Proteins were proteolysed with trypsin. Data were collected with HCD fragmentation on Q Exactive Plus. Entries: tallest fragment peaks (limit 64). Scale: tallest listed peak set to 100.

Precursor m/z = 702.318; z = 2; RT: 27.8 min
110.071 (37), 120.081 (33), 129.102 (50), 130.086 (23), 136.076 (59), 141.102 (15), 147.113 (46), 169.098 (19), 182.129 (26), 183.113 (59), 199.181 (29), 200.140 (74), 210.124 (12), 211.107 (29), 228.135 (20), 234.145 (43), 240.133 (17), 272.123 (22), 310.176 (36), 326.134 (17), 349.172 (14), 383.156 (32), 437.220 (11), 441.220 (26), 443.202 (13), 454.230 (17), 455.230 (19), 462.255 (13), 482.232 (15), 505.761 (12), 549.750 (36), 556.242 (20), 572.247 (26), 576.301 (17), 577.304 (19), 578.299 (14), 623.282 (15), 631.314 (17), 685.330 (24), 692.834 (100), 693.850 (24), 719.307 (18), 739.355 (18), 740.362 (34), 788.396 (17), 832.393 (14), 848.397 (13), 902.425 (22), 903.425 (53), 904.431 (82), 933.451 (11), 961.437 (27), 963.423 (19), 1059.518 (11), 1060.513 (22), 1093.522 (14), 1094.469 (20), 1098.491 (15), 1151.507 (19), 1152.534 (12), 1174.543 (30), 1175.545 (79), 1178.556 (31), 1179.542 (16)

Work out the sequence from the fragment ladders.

Precursor: m/z 702.318; charge: 2+; neutral mass: 1402.621 Da.

The y series goes from the C-terminus, and its starting value is water plus a proton (19.018):
y1 147.113: +128.095 = K
y2 310.176: +163.063 = Y
y3 441.220: +131.044 = M
y4 556.242: +115.022 = a gap consistent with D
y5 719.307: +163.065 = Y
y6 832.393: +113.086 = L/I
y7 961.437: +129.044 = E
y8 1098.491: +137.054 = H
From the final y ion to the whole peptide (MH+): 305.14 = a gap of unknown composition

The b series goes from the N-terminus, and its starting value is a proton (1.007):
b? 443.202: +442.195 = a gap of unknown composition
b? 572.247: +129.045 = E
b? 685.330: +113.083 = L/I
b? 848.397: +163.067 = Y
b? 963.423: +115.026 = a gap consistent with D
b? 1094.469: +131.046 = M
Gap from the last b ion to MH+ - H2O: 291.15 = possibly K + Y

These singly charged ions give only part of the sequence: {305.14}HELY{115.026}MYK. Each L may be isoleucine.

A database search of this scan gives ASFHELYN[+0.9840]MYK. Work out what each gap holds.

ASF weighs 305.138, for the gap of 305.14.
N[+0.9840] weighs 115.027, for the gap of 115.026.
Peptide mass: 1402.623 Da (calculated).

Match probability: 99%
Interpreted peaks:
- 110.071: imm. H
- 120.081: imm. F
- 129.102: y1-H2O
- 130.086: y1-NH3
- 136.076: imm. Y
- 147.113: y1
- 310.176: y2
- 441.220: y3
- 443.202: b4
- 549.750: y8++
- 556.242: y4
- 572.247: b5
- 623.282: y9++
- 685.330: b6
- 719.307: y5
- 832.393: y6
- 848.397: b7
- 961.437: y7
- 963.423: b8
- 1094.469: b9
- 1098.491: y8